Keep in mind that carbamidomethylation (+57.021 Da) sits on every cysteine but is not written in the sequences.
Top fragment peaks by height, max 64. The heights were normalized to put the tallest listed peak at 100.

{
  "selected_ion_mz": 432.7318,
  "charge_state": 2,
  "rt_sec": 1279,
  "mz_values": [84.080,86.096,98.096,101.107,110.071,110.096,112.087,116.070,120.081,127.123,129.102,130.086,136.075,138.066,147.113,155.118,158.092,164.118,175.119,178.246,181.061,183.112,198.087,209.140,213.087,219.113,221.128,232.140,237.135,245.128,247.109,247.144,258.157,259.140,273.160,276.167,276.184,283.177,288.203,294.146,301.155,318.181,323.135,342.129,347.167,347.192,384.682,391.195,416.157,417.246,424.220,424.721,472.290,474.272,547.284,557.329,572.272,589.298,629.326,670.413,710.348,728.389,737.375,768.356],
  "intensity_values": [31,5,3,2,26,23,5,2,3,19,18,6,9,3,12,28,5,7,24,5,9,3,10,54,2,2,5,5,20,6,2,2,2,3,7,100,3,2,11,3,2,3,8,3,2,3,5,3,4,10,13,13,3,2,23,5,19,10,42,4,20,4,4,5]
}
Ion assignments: 175.119 [y1 +R]; 276.167 [y2 +T]; 391.195 [y3 +D]; 547.284 [y5 +GV]; 710.348 [y6 +Y]; 155.118 [b1 +[+26.0157]-K]; 318.181 [b2 +Y]; 474.272 [b4 +GV]; 589.298 [b5 +D]; 158.092 [y1-NH3]; 258.157 [y2-H2O]; 259.140 [y2-NH3]; 347.167 [y6-NH3++]; 301.155 [b2-NH3]; 572.272 [b5-NH3]; 127.123 [a1]; 424.220 [parent-NH3++]; 84.080 [imm(K-NH3)]; 101.107 [imm(K)]; 112.087 [imm(R-NH3)]; 136.075 [imm(Y)]; 424.721 [parent-NH3++ iso1]
Potential peptides:
1) [+26.0157]-KYGVDTR [very likely]
Theoretical neutral mass: 863.4501 Da; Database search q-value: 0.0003; Measured neutral mass: 863.449 Da; Order taken from the database: G3-V4

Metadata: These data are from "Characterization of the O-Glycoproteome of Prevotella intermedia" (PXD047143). Taxonomy: Prevotella intermedia ATCC 25611 = DSM 20706. Sample conditions: strain: ATCC 25611. The enzyme used for digestion was trypsin. Spectra were recorded on Orbitrap Fusion Lumos using HCD fragmentation.